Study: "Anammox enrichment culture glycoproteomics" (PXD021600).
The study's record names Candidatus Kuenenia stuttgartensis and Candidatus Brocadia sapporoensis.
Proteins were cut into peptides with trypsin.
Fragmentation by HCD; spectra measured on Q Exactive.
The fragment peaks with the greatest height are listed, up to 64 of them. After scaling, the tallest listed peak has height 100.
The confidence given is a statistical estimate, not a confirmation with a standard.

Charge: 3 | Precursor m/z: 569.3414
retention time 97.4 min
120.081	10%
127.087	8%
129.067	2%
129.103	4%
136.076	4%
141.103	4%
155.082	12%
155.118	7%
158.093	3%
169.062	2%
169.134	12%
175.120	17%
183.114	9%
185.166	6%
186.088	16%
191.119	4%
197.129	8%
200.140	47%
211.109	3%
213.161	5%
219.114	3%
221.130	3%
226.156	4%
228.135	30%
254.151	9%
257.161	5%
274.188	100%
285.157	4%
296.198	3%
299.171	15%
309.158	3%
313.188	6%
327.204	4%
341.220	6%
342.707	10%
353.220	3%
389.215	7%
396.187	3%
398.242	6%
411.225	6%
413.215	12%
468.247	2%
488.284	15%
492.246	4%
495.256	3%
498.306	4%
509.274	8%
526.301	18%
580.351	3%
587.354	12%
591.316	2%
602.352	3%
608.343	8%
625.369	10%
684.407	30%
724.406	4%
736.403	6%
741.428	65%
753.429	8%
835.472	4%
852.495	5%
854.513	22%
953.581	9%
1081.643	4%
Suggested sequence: NIGQIVQVIGPVVDVR
Confidence: confident, 99%
Mods: none
Elemental formula: C76H132N22O22
Theoretical neutral mass: 1704.9887 Da
Precursor mass error: +8.0 ppm
Share of listed intensity explained: 88%
Bonds covered: 14 of 15
Measured neutral mass: 1705.002 Da
Residues the ladder does not order: N1-I2
Explained peaks: 127.087 [internal GP-CO], 155.082 [internal GP], 158.093 [y1-NH3+], 169.134 [internal PV-CO], 175.120 [y1+], 185.166 [internal IV-CO], 186.088 [internal GQ], 197.129 [internal PV], 200.140 [a2+], 211.109 [b2-NH3+], 213.161 [internal IV], 228.135 [b2+], 254.151 [internal GPV], 257.161 [a3+], 274.188 [y2+], 285.157 [b3+], 296.198 [internal PVV], 299.171 [internal IGQ], 327.204 [internal VQV], 341.220 [internal QIV], 342.707 [y6++], 353.220 [internal GPVV], 389.215 [y3+], 396.187 [b4-NH3+], 398.242 [internal GQIV], 411.225 [internal PVVD], 413.215 [b4+], 488.284 [y4+], 498.306 [a5+], 509.274 [b5-NH3+], 526.301 [b5+], 587.354 [y5+], 608.343 [b6-NH3+], 625.369 [b6+], 684.407 [y6+], 724.406 [y7-NH3+], 736.403 [b7-NH3+], 741.428 [y7+], 753.429 [b7+], 835.472 [b8-NH3+], 852.495 [b8+], 854.513 [y8+], 953.581 [y9+], 1081.643 [y10+]